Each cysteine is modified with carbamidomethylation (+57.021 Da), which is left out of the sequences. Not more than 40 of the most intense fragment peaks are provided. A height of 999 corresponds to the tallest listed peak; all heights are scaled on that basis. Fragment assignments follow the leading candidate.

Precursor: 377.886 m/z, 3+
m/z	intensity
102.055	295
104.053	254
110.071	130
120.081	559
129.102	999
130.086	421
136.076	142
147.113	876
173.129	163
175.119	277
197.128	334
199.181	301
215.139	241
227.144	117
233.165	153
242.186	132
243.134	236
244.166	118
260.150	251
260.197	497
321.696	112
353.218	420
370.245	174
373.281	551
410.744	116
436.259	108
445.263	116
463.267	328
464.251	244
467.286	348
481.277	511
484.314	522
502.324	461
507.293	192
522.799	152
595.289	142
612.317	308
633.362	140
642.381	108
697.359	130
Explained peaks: 147.113 y1 +K | 260.197 y2 +I | 373.281 y3 +L | 502.324 y4 +E | 633.362 y5 +M | 445.263 y7^2 +KQ | 243.134 b2 +EL | 129.102 y1-H2O | 130.086 y1-NH3 | 242.186 y2-H2O | 484.314 y4-H2O | 436.259 y7-H2O^2 | 353.218 b3-H2O | 481.277 b4-H2O | 612.317 b5-H2O | 102.055 a1 | 215.139 a2 | 370.245 LKQ internal | 104.053 Imm-M
Candidate: ELKQMELIK
Estimated confidence: 99%
Other contenders: none
PTMs: none
Chemical formula: C50H90N12O15S
Monoisotopic mass: 1130.6369 Da
Matched intensity: 62%
Bonds covered: 6 of 8

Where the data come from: Conditions of this sample: run type: standard. Fragmentation technique: HCD. The sample consists of synthetic peptides.